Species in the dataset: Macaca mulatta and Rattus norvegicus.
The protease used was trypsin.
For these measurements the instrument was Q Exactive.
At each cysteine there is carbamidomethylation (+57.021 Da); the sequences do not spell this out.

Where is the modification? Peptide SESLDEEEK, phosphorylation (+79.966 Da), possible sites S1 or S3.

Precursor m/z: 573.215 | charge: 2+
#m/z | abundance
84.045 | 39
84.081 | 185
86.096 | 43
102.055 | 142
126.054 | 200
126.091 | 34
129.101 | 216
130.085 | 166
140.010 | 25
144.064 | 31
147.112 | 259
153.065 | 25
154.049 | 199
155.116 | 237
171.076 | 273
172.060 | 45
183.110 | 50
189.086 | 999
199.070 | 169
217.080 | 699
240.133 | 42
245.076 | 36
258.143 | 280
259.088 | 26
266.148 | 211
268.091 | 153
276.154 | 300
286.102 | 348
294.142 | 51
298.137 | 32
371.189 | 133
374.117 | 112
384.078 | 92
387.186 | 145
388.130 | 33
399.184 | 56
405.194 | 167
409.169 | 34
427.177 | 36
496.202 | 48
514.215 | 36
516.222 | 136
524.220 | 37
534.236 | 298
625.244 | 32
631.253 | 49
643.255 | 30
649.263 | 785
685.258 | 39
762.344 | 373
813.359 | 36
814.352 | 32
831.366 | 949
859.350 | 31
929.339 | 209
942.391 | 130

Localized to S3: SES(ph)LDEEEK. Looking at b2 at 217.080 and y7 at 929.339, the match is with S3, not with S1.

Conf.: 0.99
Ion assignments: imm(E-H2O) 84.045; imm(K-NH3) 84.081; imm(L/I) 86.096; imm(E) 102.055; y1-H2O 129.101; y1-NH3 130.085; y1 147.112; a2 189.086; b2-H2O 199.070; b2 217.080; internal DE 245.076; y2-H2O 258.143; internal EE 259.088; y2 276.154; b3-H3PO4 286.102; internal DEE 374.117; b3 384.078; y3-H2O 387.186; internal EEE 388.130; b4-H3PO4 399.184; y3 405.194; b5-H3PO4 514.215; y4-H2O 516.222; parent-H3PO4^2 524.220; y4 534.236; y5-H2O 631.253; b6-H3PO4 643.255; y5 649.263; y6 762.344; y7-H3PO4 831.366; y7 929.339